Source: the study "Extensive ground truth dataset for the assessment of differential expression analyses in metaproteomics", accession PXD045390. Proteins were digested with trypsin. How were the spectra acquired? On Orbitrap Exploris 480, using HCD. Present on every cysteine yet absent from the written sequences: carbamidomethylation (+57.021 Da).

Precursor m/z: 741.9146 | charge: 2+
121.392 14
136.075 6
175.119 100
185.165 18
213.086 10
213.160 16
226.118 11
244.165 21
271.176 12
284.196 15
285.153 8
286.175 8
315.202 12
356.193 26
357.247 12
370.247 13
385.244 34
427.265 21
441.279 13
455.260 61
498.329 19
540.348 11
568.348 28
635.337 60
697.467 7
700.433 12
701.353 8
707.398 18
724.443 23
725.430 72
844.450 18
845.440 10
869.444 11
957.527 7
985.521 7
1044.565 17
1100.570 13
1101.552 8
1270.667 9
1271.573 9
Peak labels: y3 315.202, y10 985.521, y11 1100.570, y13 1270.667, b2 213.160, b3 284.196, a2 185.165
Potential peptides:
- LVAVDGEAGKIDPAK - probable
PTMs: none
Molecular formula: C65H111N17O22
Calculated monoisotopic mass: 1481.8090 Da
Precursor mass error: +3.8 ppm
Explained intensity: 11%
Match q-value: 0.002
Measured neutral mass: 1481.815 Da